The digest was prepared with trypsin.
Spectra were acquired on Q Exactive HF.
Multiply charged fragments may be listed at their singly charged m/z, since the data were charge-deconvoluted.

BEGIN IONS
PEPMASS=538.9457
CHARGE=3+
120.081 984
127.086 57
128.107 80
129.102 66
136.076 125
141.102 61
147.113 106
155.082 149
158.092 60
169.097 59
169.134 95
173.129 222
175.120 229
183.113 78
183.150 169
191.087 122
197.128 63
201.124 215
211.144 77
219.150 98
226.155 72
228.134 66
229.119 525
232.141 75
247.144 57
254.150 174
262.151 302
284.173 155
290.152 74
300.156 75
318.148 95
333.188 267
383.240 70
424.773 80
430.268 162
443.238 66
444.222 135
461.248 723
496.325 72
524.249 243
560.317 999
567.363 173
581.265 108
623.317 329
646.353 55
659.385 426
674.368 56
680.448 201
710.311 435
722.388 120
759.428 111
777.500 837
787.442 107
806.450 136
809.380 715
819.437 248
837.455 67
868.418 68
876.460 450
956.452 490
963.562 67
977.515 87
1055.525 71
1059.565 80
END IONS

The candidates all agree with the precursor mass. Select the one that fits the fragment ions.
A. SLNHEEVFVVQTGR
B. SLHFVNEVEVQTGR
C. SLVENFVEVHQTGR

A; SLNHEEVFVVQTGR.

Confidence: 99%
Fragment matches: 120.081 imm. F, 158.092 y1-17, 173.129 a2, 175.120 y1, 183.113 b2-18, 201.124 b2, 219.150 internal VF-28, 228.134 internal LN, 229.119 internal EV, 232.141 y2, 247.144 internal VF, 333.188 y3, 443.238 y4-18, 444.222 y4-17, 461.248 y4, 560.317 y5, 581.265 b5, 659.385 y6, 710.311 b6, 806.450 y7, 809.380 b7, 956.452 b8, 1055.525 b9